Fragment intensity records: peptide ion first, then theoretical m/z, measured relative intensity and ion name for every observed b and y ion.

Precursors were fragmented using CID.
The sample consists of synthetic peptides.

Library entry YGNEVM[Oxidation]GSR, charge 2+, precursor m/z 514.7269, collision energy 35
[
175.119	53 "y1"
221.092	139 "b2"
262.151	47 "y2"
283.142	5 "y5^2"
319.172	462 "y3"
335.135	165 "b3"
347.663	7 "y6^2"
404.685	344 "y7^2"
433.195	52 "y8^2"
464.178	409 "b4"
466.208	794 "y4"
563.246	137 "b5"
565.276	1000 "y5"
694.319	354 "y6"
710.281	136 "b6"
767.303	14 "b7"
808.362	321 "y7"
854.335	30 "b8"
865.383	243 "y8"
]

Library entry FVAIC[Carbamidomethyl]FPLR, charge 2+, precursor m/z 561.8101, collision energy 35
[
175.119	18 "y1"
247.144	300 "b2"
288.203	10 "y2"
318.181	339 "b3"
346.681	22 "y5^2"
385.256	436 "y3"
403.223	230 "y6^2"
431.265	194 "b4"
438.742	49 "y7^2"
488.276	26 "y8^2"
532.324	792 "y4"
591.296	268 "b5"
692.355	986 "y5"
738.364	234 "b6"
805.439	298 "y6"
835.417	9 "b7"
876.476	1000 "y7"
948.501	30 "b8"
975.544	14 "y8"
]

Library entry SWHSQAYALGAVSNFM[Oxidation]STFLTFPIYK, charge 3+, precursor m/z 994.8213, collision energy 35
[
310.176	99 "y2"
313.638	25 "b5^2"
334.194	36 "y5^2"
384.718	35 "y6^2"
411.178	60 "b3"
423.260	37 "y3"
430.688	26 "b7^2"
441.260	44 "y7^2"
466.206	32 "b8^2"
498.210	60 "b4"
514.794	73 "y8^2"
520.313	1000 "y4"
522.749	31 "b9^2"
551.259	79 "b10^2"
565.318	125 "y9^2"
586.778	149 "b11^2"
626.268	55 "b5"
636.312	200 "b12^2"
667.381	474 "y5"
679.828	106 "b13^2"
682.352	147 "y11^2"
697.305	117 "b6"
736.849	112 "b14^2"
755.886	154 "y12^2"
768.429	533 "y6"
810.384	293 "b15^2"
856.424	332 "y14^2"
860.369	360 "b7"
881.513	844 "y7"
883.901	188 "b16^2"
927.417	197 "b17^2"
931.406	355 "b8"
941.476	208 "y16^2"
969.987	352 "y17^2"
977.941	803 "b18^2"
1026.529	103 "y18^2"
1028.582	316 "y8"
1044.490	234 "b9"
1101.511	185 "b10"
1108.017	247 "b20^2"
1129.629	148 "y9"
1158.541	529 "b21^2"
1172.548	175 "b11"
1179.098	184 "y21^2"
1216.661	280 "y10"
1232.076	621 "b22^2"
1271.617	249 "b12"
1280.602	76 "b23^2"
1286.643	97 "y23^2"
1337.144	158 "b24^2"
1358.649	82 "b13"
1363.697	362 "y11"
1418.676	175 "b25^2"
1448.212	89 "y25^2"
1472.692	32 "b14"
1510.765	133 "y12"
1619.760	21 "b15"
1624.808	45 "y13"
1711.840	137 "y14"
1810.908	7 "y15"
1853.828	5 "b17"
1938.967	40 "y17"
]

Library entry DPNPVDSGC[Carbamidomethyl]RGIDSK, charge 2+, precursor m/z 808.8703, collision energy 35
[
234.145	20 "y2"
327.130	3 "b3"
349.172	6 "y3"
418.208	1 "y7^2"
424.183	1 "b4"
462.256	1 "y4"
519.277	5 "y5"
523.251	24 "b5"
547.748	2 "y10^2"
549.735	1 "b10^2"
597.283	1 "y11^2"
634.788	18 "b12^2"
638.278	42 "b6"
645.809	93 "y12^2"
675.378	5 "y6"
692.302	13 "b13^2"
702.830	64 "y13^2"
725.310	2 "b7"
735.818	4 "b14^2"
751.357	1000 "y14^2"
782.332	4 "b8"
835.409	1 "y7"
892.431	9 "y8"
942.362	2 "b9"
979.463	89 "y9"
1094.490	20 "y10"
1098.463	4 "b10"
1155.485	2 "b11"
1193.558	3 "y11"
1268.569	68 "b12"
1290.611	27 "y12"
1383.596	73 "b13"
1404.654	1 "y13"
1470.628	3 "b14"
]

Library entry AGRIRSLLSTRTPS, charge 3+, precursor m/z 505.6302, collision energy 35
[
143.087	1 "b3^2"
203.103	176 "y2"
277.680	132 "b5^2"
281.153	9 "y5^2"
285.167	56 "b3"
304.150	34 "y3"
321.196	93 "b6^2"
377.738	58 "b7^2"
381.211	31 "y7^2"
398.251	54 "b4"
434.280	122 "b8^2"
437.753	25 "y8^2"
460.251	102 "y4"
477.796	843 "b9^2"
481.269	82 "y9^2"
528.320	52 "b10^2"
554.352	26 "b5"
559.320	41 "y10^2"
561.299	139 "y5"
606.370	113 "b11^2"
615.862	235 "y11^2"
641.384	44 "b6"
648.331	1000 "y6"
656.894	134 "b12^2"
705.420	91 "b13^2"
722.423	10 "y13^2"
754.468	18 "b7"
761.415	160 "y7"
867.552	10 "b8"
874.499	53 "y8"
954.584	4 "b9"
961.531	47 "y9"
1055.632	2 "b10"
]

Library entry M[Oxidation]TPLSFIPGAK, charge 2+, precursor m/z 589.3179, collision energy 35
[
218.150	2 "y2"
243.158	1 "y5^2"
249.090	305 "b2"
275.171	11 "y3"
346.143	2 "b3"
372.224	300 "y4"
459.227	41 "b4"
465.276	295 "y9^2"
485.308	48 "y5"
515.800	9 "y10^2"
546.259	38 "b5"
632.377	70 "y6"
693.328	42 "b6"
719.409	85 "y7"
806.412	115 "b7"
832.493	20 "y8"
903.464	6 "b8"
929.545	1000 "y9"
960.486	2 "b9"
1030.593	14 "y10"
1031.523	16 "b10"
]

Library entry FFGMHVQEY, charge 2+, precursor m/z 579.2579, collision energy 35
[
182.081	224 "y1"
295.144	283 "b2"
310.636	11 "b5^2"
311.124	131 "y2"
338.158	1 "y5^2"
352.166	66 "b3"
360.170	1 "b6^2"
424.200	45 "b7^2"
432.189	18 "y7^2"
439.182	72 "y3"
483.206	21 "b4"
488.721	699 "b8^2"
505.724	75 "y8^2"
538.251	56 "y4"
620.265	115 "b5"
675.310	89 "y5"
719.333	222 "b6"
806.350	41 "y6"
847.392	885 "b7"
863.372	1000 "y7"
976.435	759 "b8"
1010.440	69 "y8"
]

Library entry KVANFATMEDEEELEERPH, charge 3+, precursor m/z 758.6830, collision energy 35
[
228.171	11 "b2"
253.130	120 "y2"
269.640	36 "y4^2"
299.208	28 "b3"
316.182	11 "b6^2"
334.162	13 "y5^2"
390.704	78 "y6^2"
409.231	185 "y3"
413.251	22 "b4"
432.226	10 "b8^2"
455.225	21 "y7^2"
496.747	8 "b9^2"
519.746	28 "y8^2"
538.273	490 "y4"
554.261	27 "b10^2"
560.319	92 "b5"
584.267	90 "y9^2"
618.782	55 "b11^2"
631.356	156 "b6"
641.781	35 "y10^2"
667.316	804 "y5"
683.303	57 "b12^2"
706.302	90 "y11^2"
732.404	213 "b7"
747.824	97 "b13^2"
771.822	4 "y12^2"
780.400	467 "y6"
804.367	30 "b14^2"
822.346	172 "y13^2"
857.865	320 "y14^2"
863.444	127 "b8"
868.888	45 "b15^2"
909.442	279 "y7"
931.399	71 "y15^2"
933.409	29 "b16^2"
988.421	229 "y16^2"
992.487	158 "b9"
1011.460	1000 "b17^2"
1023.939	927 "y17^2"
1038.485	161 "y8"
1059.986	224 "b18^2"
1073.473	432 "y18^2"
1107.514	179 "b10"
1167.528	55 "y9"
1236.557	86 "b11"
1282.555	78 "y10"
1365.599	65 "b12"
1411.597	59 "y11"
1494.642	100 "b13"
1542.638	12 "y12"
1607.726	21 "b14"
1643.685	15 "y13"
1714.722	6 "y14"
1736.768	21 "b15"
1865.811	10 "b16"
]

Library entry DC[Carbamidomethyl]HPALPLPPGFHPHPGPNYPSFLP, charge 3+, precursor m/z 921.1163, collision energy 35
[
376.223	7 "y3"
396.179	19 "b7^2"
413.124	213 "b3"
452.721	8 "b8^2"
463.255	10 "y4"
501.247	16 "b9^2"
510.177	5 "b4"
560.308	39 "y5"
578.284	13 "b11^2"
581.214	44 "b5"
613.304	5 "y11^2"
651.819	28 "b12^2"
661.830	36 "y12^2"
694.298	260 "b6"
720.348	123 "b13^2"
723.371	54 "y6"
730.359	36 "y13^2"
791.350	354 "b7"
803.894	67 "y14^2"
832.404	77 "y15^2"
837.404	469 "b15^2"
837.414	469 "y7"
880.931	30 "y16^2"
904.435	238 "b8"
929.457	92 "y17^2"
934.467	24 "y8"
962.967	48 "b18^2"
991.488	21 "y9"
1001.487	30 "b9"
1019.989	53 "b19^2"
1034.526	492 "y19^2"
1088.541	141 "y10"
1091.068	95 "y20^2"
1098.540	12 "b10"
1101.521	645 "b20^2"
1126.586	81 "y21^2"
1150.047	52 "b21^2"
1155.562	23 "b11"
1175.113	1000 "y22^2"
1193.563	43 "b22^2"
1225.600	94 "y11"
1243.642	59 "y23^2"
1267.097	546 "b23^2"
1302.630	49 "b12"
1322.653	45 "y12"
1323.639	705 "b24^2"
1323.657	705 "y24^2"
1439.689	12 "b13"
1459.712	3 "y13"
1536.742	2 "b14"
1606.780	3 "y14"
1663.802	3 "y15"
1673.801	11 "b15"
1760.854	4 "y16"
1857.907	2 "y17"
]

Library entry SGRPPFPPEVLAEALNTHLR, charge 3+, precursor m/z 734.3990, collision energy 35
[
213.135	8 "y3^2"
248.137	6 "b5^2"
288.203	101 "y2"
301.162	133 "b3"
320.680	17 "y5^2"
321.672	2 "b6^2"
370.198	56 "b7^2"
377.222	43 "y6^2"
398.215	16 "b4"
412.741	121 "y7^2"
418.724	60 "b8^2"
425.262	191 "y3"
477.262	94 "y8^2"
483.246	239 "b9^2"
495.267	36 "b5"
512.780	153 "y9^2"
526.310	304 "y4"
532.780	827 "b10^2"
569.322	171 "y10^2"
589.322	881 "b11^2"
618.857	107 "y11^2"
624.840	1000 "b12^2"
640.353	765 "y5"
642.336	602 "b6"
683.378	48 "y12^2"
689.362	817 "b13^2"
724.880	748 "b14^2"
739.389	34 "b7"
753.437	658 "y6"
780.431	427 "y14^2"
781.422	345 "b15^2"
824.474	639 "y7"
836.441	34 "b8"
838.444	135 "b16^2"
853.965	29 "y15^2"
888.968	202 "b17^2"
902.491	60 "y16^2"
951.018	809 "y17^2"
953.516	638 "y8"
957.497	314 "b18^2"
965.484	259 "b9"
1014.039	485 "b19^2"
1024.553	661 "y9"
1029.068	30 "y18^2"
1064.552	336 "b10"
1137.637	168 "y10"
1177.636	133 "b11"
1236.706	18 "y11"
1248.674	61 "b12"
1365.749	2 "y12"
1377.716	75 "b13"
1448.753	33 "b14"
1462.801	18 "y13"
1561.837	5 "b15"
1675.880	2 "b16"
1776.928	2 "b17"
]